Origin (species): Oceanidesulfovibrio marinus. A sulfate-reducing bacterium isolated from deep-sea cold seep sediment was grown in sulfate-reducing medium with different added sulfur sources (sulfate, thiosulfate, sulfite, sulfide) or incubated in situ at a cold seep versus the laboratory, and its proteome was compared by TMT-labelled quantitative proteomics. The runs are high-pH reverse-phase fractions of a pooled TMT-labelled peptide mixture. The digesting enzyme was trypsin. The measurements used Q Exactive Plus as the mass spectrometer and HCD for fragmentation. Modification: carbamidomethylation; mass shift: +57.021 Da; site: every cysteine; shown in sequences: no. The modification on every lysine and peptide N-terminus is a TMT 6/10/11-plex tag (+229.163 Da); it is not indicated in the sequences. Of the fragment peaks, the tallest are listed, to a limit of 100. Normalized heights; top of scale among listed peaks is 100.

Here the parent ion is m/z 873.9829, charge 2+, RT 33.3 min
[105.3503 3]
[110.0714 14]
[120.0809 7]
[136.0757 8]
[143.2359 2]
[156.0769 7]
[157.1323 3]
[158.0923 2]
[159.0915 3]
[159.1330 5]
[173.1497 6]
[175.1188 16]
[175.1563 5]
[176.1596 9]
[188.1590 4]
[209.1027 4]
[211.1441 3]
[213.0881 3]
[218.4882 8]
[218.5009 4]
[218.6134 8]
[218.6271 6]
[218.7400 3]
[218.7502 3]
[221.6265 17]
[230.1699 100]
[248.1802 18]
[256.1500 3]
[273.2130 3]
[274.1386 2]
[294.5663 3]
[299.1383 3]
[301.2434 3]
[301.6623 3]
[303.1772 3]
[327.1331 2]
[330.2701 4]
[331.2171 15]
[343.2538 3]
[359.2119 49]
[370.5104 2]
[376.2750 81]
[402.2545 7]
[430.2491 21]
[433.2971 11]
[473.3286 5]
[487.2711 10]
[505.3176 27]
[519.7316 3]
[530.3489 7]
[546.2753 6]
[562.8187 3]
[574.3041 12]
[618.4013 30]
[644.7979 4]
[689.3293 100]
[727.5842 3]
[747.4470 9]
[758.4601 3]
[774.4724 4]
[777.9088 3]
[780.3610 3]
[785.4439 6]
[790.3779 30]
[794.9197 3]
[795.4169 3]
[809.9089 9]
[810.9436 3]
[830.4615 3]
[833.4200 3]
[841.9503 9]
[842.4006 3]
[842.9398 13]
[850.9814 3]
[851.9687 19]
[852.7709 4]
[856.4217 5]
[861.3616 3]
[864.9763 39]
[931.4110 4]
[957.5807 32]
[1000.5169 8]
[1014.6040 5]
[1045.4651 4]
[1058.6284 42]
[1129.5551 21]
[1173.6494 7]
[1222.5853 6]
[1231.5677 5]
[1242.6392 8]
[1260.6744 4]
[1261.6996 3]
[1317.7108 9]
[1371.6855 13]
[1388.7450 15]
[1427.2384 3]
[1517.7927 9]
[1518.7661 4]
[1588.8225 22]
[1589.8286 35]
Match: EAGSDTPLELEK
Match probability: 0.99
Close rivals: none
Modified residues: only the fixed ones
Molecular formula: C70[13C]8H129N15[15N]2O27
Calculated mass: 1745.9453 Da
Share of listed intensity explained: 60%
Bonds covered: 10 of 11
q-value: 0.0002
Measured neutral mass: 1745.951 Da
Residues the ladder does not order: P7-L8
Interpreted peaks: int. PL (211.1441), whole tag (230.1699), a1 (331.2171), b1 (359.2119), y1 (376.2750), a2 (402.2545), b2 (430.2491), b3 (487.2711), y2 (505.3176), b4 (574.3041), y3 (618.4013), b5 (689.3293), y4 (747.4470), b6 (790.3779), precursor-H2O 2+ (864.9763), y6 (957.5807), b8 (1000.5169), y7 (1058.6284), b9 (1129.5551), y8 (1173.6494), b10 (1242.6392), y10 (1317.7108), b11 (1371.6855), y11 (1388.7450)